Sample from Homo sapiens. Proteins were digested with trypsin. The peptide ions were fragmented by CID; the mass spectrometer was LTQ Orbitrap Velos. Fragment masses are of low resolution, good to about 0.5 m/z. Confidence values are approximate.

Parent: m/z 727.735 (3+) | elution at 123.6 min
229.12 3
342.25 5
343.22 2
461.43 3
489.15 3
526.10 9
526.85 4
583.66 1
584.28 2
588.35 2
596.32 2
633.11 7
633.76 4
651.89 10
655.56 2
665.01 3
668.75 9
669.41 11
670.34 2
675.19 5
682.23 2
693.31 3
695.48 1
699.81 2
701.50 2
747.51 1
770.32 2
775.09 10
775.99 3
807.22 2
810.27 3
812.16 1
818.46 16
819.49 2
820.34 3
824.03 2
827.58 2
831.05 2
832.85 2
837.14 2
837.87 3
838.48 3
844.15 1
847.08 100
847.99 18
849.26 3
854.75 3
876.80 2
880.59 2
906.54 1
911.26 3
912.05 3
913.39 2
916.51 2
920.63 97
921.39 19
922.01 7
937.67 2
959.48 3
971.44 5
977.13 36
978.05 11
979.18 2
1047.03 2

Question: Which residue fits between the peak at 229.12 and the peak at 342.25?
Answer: Observed difference: 113.13. Matching residue: leucine or isoleucine (L/I). Residue mass: 113.08.

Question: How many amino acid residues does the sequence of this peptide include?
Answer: It has 19 residues.

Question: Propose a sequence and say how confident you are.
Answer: DLLFGSIVAVDEPTR[+10.0083]PIYR[+10.0083] (99%)

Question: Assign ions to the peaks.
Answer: {"229.12": "b2", "342.25": "b3", "651.89": "y17+++", "668.75": "y11++", "775.09": "y13++", "818.46": "y14++", "827.58": "b8-H2O", "847.08": "y15++", "916.51": "b9", "920.63": "y16++", "977.13": "y17++"}

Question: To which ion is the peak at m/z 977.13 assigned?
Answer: The ion y17++ accounts for m/z 977.13: the last 17 residues (LFGSIVAVDEPTRPIYR), charge 2+.

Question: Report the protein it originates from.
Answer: Chondroitin sulfate proteoglycan 4 (CSPG4, Q6UVK1), residues 1062 to 1080.

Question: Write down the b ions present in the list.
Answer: b2, b3 and b9.